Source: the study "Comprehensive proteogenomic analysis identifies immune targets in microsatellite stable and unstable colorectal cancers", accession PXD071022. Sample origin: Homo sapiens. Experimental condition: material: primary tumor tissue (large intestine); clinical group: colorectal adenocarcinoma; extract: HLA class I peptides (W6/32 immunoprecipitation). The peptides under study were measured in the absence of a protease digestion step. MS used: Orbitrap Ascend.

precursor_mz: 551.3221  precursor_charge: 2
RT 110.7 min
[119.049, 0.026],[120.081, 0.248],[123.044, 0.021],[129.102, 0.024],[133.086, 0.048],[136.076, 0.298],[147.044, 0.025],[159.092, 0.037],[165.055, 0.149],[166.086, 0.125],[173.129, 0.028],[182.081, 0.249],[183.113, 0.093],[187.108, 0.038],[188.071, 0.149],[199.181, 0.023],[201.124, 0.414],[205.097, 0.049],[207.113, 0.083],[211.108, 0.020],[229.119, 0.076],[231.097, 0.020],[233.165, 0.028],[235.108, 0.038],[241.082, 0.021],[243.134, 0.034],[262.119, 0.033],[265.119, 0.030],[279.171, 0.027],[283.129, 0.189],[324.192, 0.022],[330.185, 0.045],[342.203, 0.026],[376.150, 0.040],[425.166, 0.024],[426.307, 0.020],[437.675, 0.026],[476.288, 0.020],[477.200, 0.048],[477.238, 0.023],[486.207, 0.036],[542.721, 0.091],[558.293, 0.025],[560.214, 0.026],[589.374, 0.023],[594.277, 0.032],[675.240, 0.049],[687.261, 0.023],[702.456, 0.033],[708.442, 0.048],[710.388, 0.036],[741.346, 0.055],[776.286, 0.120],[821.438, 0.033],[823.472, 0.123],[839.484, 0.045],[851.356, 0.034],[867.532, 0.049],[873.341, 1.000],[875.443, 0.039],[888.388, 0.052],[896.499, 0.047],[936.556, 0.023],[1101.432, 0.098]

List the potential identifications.
YAYLKAIIF
Chance of being right: 0.99
Not ruled out: nothing close

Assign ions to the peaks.
120.081	imm F
136.076	imm Y
166.086	y1
207.113	a2
235.108	b2
279.171	y2
426.307	int. LKAI
476.288	int. AYLK
710.388	b6
823.472	b7
867.532	y7
936.556	b8

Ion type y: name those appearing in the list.
y1, y2 and y7.

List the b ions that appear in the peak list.
b2, b6, b7 and b8.

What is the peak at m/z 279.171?
m/z 279.171 is identified as y2, representing the last 2 residues (IF), charge 1+.